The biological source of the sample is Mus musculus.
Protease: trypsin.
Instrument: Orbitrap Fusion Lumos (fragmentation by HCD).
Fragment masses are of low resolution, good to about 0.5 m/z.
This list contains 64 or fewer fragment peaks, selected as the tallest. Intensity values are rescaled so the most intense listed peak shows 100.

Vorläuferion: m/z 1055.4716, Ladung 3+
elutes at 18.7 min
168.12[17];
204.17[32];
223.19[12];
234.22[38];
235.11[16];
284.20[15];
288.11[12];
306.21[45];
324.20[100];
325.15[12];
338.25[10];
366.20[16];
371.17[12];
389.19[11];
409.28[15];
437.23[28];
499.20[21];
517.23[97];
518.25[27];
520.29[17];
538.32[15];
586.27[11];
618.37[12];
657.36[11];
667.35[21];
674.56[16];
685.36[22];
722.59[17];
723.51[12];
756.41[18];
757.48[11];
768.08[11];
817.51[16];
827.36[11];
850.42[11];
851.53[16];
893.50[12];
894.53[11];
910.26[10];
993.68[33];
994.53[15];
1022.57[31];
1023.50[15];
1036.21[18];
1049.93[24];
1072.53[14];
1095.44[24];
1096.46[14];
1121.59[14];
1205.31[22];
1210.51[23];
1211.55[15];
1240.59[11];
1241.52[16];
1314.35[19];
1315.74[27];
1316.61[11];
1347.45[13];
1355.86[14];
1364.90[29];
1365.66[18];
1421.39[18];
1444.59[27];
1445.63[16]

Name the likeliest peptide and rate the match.
VSHITFAHEVGHNFGSPHDSGTECTPGESK
Reliability: 0.99

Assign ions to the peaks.
234.22 = y2, 306.21 = b3-H2O, 324.20 = b3, 409.28 = a4, 437.23 = b4, 517.23 = y5, 518.25 = y5 M+1, 520.29 = b5-H2O, 538.32 = b5, 618.37 = y6, 667.35 = b6-H2O, 685.36 = b6, 756.41 = b7, 757.48 = b7 M+1, 817.51 = b15++, 850.42 = y8, 893.50 = b8, 993.68 = y28+++ or y19++, 1022.57 = y20++ or b9, 1095.44 = y11, 1096.46 = y11 M+1, 1121.59 = b10, 1205.31 = y23++, 1210.51 = y12, 1211.55 = y12 M+1, 1240.59 = y24++, 1314.35 = y25++, 1315.74 = b12 or b25-H2O++, 1347.45 = y13, 1421.39 = y27++, 1444.59 = y14, 1445.63 = y14 M+1

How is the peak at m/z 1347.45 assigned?
The ion y13 gives the peak at m/z 1347.45; it corresponds to the last 13 residues (HDSGTECTPGESK), charge 1+.

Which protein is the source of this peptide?
Disintegrin and metalloproteinase domain-containing protein 10 (Adam10, O35598), residues 377 to 406.